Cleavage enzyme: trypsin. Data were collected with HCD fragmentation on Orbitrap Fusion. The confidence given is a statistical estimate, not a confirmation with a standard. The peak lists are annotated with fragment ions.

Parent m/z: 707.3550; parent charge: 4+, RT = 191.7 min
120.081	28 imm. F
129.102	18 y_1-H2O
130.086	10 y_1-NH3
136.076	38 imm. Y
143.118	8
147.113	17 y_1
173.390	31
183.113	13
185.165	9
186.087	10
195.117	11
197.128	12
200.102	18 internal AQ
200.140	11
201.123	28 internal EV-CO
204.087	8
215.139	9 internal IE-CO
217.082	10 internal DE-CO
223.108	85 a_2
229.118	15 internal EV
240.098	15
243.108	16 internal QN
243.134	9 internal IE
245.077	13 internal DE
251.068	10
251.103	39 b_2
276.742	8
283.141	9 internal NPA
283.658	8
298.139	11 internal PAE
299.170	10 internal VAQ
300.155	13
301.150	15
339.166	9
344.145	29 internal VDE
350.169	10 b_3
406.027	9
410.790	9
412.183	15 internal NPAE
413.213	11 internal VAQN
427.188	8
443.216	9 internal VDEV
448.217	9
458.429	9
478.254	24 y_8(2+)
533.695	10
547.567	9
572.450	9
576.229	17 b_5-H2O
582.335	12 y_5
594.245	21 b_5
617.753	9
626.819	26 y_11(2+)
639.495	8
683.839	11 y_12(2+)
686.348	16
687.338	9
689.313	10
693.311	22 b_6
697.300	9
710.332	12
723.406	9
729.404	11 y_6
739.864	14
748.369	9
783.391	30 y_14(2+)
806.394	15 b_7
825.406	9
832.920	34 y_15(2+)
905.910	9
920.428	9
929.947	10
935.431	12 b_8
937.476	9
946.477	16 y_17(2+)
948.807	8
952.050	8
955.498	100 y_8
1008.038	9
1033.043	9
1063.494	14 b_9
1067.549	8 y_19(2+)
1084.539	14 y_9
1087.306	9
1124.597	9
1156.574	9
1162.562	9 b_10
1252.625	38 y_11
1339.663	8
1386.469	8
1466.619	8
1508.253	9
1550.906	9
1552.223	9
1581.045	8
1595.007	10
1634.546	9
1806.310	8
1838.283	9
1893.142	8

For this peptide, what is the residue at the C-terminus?
The residue is lysine (K).

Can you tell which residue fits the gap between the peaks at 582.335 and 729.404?
Between the peaks lies a gap of 147.069, matching phenylalanine (F), for which the residue mass is 147.068.

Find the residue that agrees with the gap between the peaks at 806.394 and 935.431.
The spacing comes out at 129.037. That corresponds to glutamate (E), residue mass 129.043.

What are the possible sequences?
SYVDEVIEQVVAQNPAEPEFHQAVK (prob. 99%)

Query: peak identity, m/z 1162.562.
The peak at m/z 1162.562 is b_10: the first 10 residues (SYVDEVIEQV), charge 1+.

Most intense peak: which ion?
Identity of m/z 955.498: y_8 - the last 8 residues (PEFHQAVK), charge 1+.

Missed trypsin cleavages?
No, none.

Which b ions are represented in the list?
b2, b3, b5, b6, b7, b8, b9 and b10.